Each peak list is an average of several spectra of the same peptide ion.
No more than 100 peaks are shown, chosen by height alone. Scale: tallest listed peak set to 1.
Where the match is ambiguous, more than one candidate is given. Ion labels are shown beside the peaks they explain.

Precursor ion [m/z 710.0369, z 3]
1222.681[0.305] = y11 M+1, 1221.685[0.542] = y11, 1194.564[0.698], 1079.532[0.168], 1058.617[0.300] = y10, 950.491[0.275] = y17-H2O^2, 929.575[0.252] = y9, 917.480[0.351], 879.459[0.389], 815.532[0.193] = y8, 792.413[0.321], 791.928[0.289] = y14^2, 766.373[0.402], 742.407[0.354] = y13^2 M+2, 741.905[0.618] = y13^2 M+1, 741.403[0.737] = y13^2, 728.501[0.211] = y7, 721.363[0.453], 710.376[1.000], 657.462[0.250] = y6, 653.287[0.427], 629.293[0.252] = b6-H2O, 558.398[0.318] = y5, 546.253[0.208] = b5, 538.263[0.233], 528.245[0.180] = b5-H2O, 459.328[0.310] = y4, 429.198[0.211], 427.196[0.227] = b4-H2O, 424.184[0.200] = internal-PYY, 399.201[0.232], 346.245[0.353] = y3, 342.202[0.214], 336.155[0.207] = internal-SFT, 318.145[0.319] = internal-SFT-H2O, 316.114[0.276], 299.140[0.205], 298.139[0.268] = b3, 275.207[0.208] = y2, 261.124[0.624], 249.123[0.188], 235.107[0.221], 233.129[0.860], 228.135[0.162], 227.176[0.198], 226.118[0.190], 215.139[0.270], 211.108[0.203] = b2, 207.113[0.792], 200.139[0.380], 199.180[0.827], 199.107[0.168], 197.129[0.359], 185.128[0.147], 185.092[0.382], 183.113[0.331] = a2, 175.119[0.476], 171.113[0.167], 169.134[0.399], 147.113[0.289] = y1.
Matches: {"Q[Gln->pyro-Glu]VSFTTPYYENSAVVIAKK": "99%"}
Elemental formula: C99H150N22O30
Theoretical neutral mass: 2127.0888 Da
Cleavages seen: 15 of 18
Protein match: ABC transporter arginine-binding protein 1 (artJ, P30860)
Protein positions: 97-115
Taxon: Escherichia coli

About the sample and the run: Sampled organism(s): Escherichia coli. Tandem mass spectra were obtained by HCD.